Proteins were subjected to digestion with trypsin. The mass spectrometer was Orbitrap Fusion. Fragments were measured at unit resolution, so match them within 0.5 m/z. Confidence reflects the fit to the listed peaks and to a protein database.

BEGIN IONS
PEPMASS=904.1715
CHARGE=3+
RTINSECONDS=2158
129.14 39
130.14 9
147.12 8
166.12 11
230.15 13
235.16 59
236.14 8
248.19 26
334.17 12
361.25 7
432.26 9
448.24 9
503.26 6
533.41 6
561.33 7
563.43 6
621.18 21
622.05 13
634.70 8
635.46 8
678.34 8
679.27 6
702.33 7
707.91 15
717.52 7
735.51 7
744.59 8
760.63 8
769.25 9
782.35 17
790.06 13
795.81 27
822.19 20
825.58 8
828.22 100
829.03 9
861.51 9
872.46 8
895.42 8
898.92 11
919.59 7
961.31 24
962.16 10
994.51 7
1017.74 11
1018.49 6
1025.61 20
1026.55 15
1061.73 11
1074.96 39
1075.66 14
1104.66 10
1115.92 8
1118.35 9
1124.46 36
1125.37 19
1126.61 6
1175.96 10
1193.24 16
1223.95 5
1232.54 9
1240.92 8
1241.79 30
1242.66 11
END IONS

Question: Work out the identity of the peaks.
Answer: 129.14 (y(1)-H2O); 147.12 (y(1)); 230.15 (b(2)); 248.19 (y(2)); 361.25 (y(3)); 432.26 (y(4)); 503.26 (y(5)); 563.43 (b(5)); 717.52 (y(7)); 735.51 (b(14)++); 825.58 (y(16)++); 828.22 (y(24)+++); 919.59 (y(9)); 961.31 (y(19)++); 1017.74 (y(20)++); 1061.73 (b(10)); 1074.96 (y(21)++); 1104.66 (y(11)); 1124.46 (y(22)++); 1175.96 (b(23)++); 1232.54 (b(24)++ or y(24)-H2O++); 1241.79 (y(12)); 1242.66 (y(12) iso1)

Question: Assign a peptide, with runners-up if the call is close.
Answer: TKPHVNIGTIGHVDHGKTTLTAAITK, confident, 99%

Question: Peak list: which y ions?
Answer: y1, y2, y3, y4, y5, y7, y9, y11, y12, y16, y19, y20, y21, y22 and y24.

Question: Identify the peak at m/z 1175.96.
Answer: The identity of the m/z 1175.96 peak is b(23)++: the first 23 residues (TKPHVNIGTIGHVDHGKTTLTAA), charge 2+.